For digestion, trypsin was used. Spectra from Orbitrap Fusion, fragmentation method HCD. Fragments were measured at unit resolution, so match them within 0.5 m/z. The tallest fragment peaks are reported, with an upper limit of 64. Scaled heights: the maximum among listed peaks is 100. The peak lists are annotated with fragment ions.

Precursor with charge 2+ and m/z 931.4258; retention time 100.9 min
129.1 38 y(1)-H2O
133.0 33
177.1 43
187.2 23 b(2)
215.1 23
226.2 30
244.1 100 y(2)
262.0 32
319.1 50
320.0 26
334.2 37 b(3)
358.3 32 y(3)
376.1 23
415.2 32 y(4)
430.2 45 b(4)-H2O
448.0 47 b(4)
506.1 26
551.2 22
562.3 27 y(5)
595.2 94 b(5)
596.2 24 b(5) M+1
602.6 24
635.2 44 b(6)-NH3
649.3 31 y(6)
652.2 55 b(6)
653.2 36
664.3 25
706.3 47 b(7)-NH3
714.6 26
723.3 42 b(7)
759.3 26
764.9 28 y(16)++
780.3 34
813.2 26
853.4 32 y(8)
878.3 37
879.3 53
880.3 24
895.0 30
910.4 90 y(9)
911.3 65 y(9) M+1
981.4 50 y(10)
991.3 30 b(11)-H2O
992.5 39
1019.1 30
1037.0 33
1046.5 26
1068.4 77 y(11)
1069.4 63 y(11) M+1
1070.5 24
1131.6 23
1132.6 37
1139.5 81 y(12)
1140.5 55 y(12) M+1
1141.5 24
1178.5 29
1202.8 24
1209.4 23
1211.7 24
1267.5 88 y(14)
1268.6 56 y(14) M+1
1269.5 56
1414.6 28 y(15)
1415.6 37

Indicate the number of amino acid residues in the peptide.
Residues: 19.

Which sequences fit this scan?
(+42.01)-SGFNFGAASAGGFSFGNPK
How sure: high

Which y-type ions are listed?
y2, y3, y4, y5, y6, y8, y9, y10, y11, y12, y14, y15 and y16.